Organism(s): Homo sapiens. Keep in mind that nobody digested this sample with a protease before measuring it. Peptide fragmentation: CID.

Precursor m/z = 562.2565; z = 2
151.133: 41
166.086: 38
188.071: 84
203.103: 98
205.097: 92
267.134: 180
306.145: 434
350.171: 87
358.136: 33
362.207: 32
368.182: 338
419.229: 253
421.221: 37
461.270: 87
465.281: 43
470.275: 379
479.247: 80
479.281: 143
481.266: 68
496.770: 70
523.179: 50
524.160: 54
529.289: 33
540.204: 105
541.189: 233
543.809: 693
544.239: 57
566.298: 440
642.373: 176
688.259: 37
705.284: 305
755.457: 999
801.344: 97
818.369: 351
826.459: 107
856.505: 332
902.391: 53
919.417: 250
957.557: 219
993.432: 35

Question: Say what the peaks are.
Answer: 205.097 (y1); 306.145 (y2); 358.136 (int. ENN); 362.207 (int. FIT); 419.229 (y3); 540.204 (b5-H2O); 541.189 (b5-NH3); 566.298 (y4); 688.259 (b6-NH3); 705.284 (b6); 801.344 (b7-NH3); 818.369 (b7); 902.391 (b8-NH3); 919.417 (b8)

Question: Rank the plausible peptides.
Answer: AENNEFITW, 99%

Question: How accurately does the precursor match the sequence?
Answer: Against the calculated m/z of 562.2564, the error is +0.2 ppm.

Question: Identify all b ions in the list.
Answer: b6, b7 and b8.

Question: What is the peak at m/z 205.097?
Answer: Identity of m/z 205.097: y1 - the last residue (W), charge 1+.